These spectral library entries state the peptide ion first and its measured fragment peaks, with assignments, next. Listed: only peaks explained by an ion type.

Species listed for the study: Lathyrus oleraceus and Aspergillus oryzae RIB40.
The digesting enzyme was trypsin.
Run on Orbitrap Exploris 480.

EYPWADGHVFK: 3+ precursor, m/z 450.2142
m/z = 120.081 height = 188 ann = F immonium;
m/z = 129.103 height = 278 ann = y1-H2O;
m/z = 130.087 height = 144 ann = y1-NH3;
m/z = 136.076 height = 897 ann = Y immonium;
m/z = 147.113 height = 272 ann = y1;
m/z = 159.092 height = 483 ann = W immonium;
m/z = 195.087 height = 46 ann = int(GH);
m/z = 256.144 height = 549 ann = int(PW-CO);
m/z = 265.118 height = 1000 ann = a2;
m/z = 265.658 height = 46 ann = y4++;
m/z = 275.103 height = 71 ann = b2-H2O;
m/z = 284.138 height = 282 ann = int(PW);
m/z = 293.116 height = 76 ann = b2;
m/z = 294.180 height = 313 ann = y2;
m/z = 310.116 height = 45 ann = int(DGH);
m/z = 352.846 height = 749 ann = y9+++;
m/z = 355.177 height = 68 ann = int(PWA);
m/z = 381.153 height = 129 ann = int(ADGH);
m/z = 387.201 height = 136 ann = y7++;
m/z = 393.249 height = 107 ann = y3;
m/z = 409.186 height = 94 ann = int(DGHV);
m/z = 470.202 height = 48 ann = int(PWAD);
m/z = 471.727 height = 370 ann = y8-NH3++;
m/z = 528.768 height = 331 ann = y9++;
m/z = 587.331 height = 171 ann = y5;
m/z = 664.288 height = 207 ann = int(PWADGH);
m/z = 702.359 height = 285 ann = y6;
m/z = 773.394 height = 760 ann = y7;
m/z = 959.476 height = 375 ann = y8
Reliability: firm